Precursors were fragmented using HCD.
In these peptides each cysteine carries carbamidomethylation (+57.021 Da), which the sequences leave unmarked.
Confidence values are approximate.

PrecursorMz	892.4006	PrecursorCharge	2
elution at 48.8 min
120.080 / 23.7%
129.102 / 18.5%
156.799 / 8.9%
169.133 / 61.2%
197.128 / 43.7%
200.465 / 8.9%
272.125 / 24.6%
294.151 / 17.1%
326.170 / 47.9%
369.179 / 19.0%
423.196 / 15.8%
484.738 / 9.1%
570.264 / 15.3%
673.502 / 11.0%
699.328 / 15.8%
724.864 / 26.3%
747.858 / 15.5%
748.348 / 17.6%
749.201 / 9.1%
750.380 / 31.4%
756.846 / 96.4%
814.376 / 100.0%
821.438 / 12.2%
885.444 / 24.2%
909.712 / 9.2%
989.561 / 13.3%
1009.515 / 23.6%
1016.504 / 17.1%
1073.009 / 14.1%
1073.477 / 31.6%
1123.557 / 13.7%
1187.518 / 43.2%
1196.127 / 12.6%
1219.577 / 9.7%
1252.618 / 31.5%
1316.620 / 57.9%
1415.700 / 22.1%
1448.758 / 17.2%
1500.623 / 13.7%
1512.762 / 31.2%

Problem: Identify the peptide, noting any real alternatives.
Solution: GDVPVENGMAPFFEM[+15.9949]K
Probability: 99%

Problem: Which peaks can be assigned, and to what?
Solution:
120.080,immonium F
129.102,y1-H2O
169.133,int VP-CO
197.128,int VP
272.125,b3
294.151,y2
326.170,int PVE
369.179,b4
423.196,y3
570.264,y4
699.328,y5-H2O
748.348,y13-NH3^2
750.380,y6-CH4SO
756.846,y13^2
814.376,y6
1073.477,y9
1187.518,y10

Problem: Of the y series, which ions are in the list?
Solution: y2, y3, y4, y6, y9, y10 and y13.

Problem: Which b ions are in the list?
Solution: b3 and b4.